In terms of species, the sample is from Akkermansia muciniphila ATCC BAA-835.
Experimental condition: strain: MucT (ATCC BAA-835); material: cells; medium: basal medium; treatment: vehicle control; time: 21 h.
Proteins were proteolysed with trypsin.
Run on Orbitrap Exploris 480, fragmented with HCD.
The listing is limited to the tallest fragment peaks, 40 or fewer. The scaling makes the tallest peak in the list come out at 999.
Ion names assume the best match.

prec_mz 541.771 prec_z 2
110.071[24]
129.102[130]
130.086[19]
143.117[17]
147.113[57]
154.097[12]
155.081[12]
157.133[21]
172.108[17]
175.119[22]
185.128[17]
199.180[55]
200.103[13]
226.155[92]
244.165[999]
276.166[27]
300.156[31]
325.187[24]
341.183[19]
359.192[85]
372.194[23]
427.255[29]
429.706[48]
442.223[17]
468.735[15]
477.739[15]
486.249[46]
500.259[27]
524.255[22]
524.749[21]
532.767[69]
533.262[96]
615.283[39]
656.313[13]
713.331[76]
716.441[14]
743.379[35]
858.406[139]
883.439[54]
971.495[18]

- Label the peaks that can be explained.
  y(1) 175.119 | y(2) 276.166 | y(5) 656.313 | y(6) 713.331 | y(8) 883.439 | y(8)++ 442.223 | y(9)++ 477.739 | b(2) 200.103 | y(4)-H2O 524.255 | y(9)-H2O++ 468.735 | a(2) 172.108 | precursor-H2O++ 532.767 | precursor-NH3++ 533.262 | imm H 110.071

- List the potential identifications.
    QAGIGNHETR, confident

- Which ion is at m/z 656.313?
  m/z: 656.313 | Ion: y(5) | Description: the last 5 residues (NHETR), charge 1+

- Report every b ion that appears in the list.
  b2.